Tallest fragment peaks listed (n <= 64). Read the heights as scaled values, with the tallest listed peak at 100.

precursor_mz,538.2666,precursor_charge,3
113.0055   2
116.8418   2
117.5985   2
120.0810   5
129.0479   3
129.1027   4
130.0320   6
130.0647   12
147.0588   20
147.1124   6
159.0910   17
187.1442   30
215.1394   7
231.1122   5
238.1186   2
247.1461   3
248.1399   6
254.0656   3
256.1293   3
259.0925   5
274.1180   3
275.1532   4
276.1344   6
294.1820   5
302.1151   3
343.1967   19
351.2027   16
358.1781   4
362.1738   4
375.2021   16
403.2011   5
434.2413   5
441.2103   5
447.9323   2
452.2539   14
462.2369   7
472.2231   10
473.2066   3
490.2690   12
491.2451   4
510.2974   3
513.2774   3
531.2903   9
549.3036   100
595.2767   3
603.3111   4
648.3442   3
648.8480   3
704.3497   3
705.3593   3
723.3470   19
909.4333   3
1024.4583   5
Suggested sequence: TIQFVDWC[Propionamide]PTGFK
ID confidence: good
Next best: none close
Mods: propionamide on C8 | Chemical formula: C76H109N17O20S | Precursor error: +1.5 ppm | Precursor neutral mass: 1611.778 Da | Stretches of unproven order: T1-I2
Interpreted peaks: {"immonium F": 120.0810, "y1-H2O": 129.1027, "y1": 147.1124, "immonium W": 159.0910, "a2": 187.1442, "b2": 215.1394, "PTG-H2O internal": 238.1186, "FV internal": 247.1461, "QF-CO internal": 248.1399, "PTG internal": 256.1293, "DW-CO internal": 274.1180, "y5^2": 275.1532, "QF internal": 276.1344, "y2": 294.1820, "DW internal": 302.1151, "b3": 343.1967, "y3": 351.2027, "y6^2": 362.1738, "QFV internal": 375.2021, "PTGF internal": 403.2011, "y4-H2O": 434.2413, "y4": 452.2539, "b4": 490.2690, "y5-H2O": 531.2903, "y5": 549.3036, "b6": 704.3497, "y6": 723.3470, "y7": 909.4333, "y8": 1024.4583}

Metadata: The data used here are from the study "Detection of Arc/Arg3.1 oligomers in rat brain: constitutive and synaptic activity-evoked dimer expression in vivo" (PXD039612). The biological material was derived from Rattus norvegicus. The proteins were cleaved with trypsin. Setup: Orbitrap Exploris 480, HCD.